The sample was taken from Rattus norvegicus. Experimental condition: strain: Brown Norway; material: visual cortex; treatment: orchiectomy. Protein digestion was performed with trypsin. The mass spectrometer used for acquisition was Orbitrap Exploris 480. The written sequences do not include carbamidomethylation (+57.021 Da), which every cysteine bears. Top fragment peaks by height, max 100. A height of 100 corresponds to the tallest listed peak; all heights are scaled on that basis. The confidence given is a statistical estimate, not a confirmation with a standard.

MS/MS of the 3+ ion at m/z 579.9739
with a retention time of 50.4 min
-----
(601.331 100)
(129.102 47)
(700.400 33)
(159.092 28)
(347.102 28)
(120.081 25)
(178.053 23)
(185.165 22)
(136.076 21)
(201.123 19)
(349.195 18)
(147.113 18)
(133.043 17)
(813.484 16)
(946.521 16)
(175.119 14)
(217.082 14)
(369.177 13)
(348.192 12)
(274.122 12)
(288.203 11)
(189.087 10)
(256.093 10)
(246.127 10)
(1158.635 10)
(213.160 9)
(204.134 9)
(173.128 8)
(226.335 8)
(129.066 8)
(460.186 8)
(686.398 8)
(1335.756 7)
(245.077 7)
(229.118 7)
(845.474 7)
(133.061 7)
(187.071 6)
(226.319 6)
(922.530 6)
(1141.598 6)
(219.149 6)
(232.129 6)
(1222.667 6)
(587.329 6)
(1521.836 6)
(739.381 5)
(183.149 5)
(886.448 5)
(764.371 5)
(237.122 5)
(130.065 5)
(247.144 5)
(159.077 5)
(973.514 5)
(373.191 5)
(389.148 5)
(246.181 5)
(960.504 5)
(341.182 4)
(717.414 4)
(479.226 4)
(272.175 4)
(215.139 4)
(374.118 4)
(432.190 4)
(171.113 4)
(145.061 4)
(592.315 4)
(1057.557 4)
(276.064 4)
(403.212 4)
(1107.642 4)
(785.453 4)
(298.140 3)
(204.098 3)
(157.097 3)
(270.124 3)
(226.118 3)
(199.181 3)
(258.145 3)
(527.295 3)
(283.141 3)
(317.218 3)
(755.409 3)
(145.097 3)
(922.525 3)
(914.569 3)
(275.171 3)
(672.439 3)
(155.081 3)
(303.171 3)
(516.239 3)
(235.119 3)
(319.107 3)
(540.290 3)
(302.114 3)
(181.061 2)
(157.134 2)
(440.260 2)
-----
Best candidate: TDWLDGKHVVFGHVK, 99%
PTMs: none
Monoisotopic mass: 1736.8998 Da
Precursor mass error: +0.0 ppm
Share of listed intensity explained: 21%
Bonds covered: 10 of 14
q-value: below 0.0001
Neutral mass: 1736.900 Da
Order taken from the database: T1-D2, G6-K7, H8-V9, G12-H13
Peaks accounted for: y1-H2O (129.102); immonium W (159.092); immonium F (120.081); y1 (147.113); b2 (217.082); a2 (189.087); y6 (686.398); y12 (1335.756); y11 (1222.667); y5 (587.329); y13 (1521.836); y2 (246.181); y10 (1107.642); y8 (922.525); y4 (440.260)
Probable co-eluting peptide: ADCLVPSEIR [z=2] - y1 (175.119); b2 (187.071); y2 (288.203); b3 (347.102); b4 (460.186); y5 (601.331); y6 (700.400); y7 (813.484); y8 (973.514)